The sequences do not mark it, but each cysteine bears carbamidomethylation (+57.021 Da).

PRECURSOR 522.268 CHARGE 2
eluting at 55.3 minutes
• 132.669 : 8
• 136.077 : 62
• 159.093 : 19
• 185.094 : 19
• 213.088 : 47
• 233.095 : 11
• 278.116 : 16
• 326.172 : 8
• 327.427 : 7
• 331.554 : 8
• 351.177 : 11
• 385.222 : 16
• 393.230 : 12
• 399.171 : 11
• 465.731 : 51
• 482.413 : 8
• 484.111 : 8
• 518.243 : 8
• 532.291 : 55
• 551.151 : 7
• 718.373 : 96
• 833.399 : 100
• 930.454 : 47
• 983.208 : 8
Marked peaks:
385.222 → y3
532.291 → y4
718.373 → y5
833.399 → y6
930.454 → y7
465.731 → y7(2+)
326.172 → b3
351.177 → y5-NH3(2+)
185.094 → int(PD-CO)
213.088 → int(PD)
399.171 → int(PDW)
159.093 → Imm-W
Rank 1: IPDWFLN[Ammonia-loss]R
ID confidence: 0.70
Lower-ranked matches: n/a
Precursor neutral mass: 1042.521 Da

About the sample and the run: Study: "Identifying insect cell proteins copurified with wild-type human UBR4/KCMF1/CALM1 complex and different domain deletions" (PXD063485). Sample organism: Trichoplusia ni. Sample conditions: strain: High Five cells; material: purified recombinant human UBR4/KCMF1/CALM1 complex with copurified insect proteins; extract: HisTrap affinity and size-exclusion purification. Cleaved with trypsin. The instrument was Orbitrap Exploris 480, and the fragmentation method was HCD.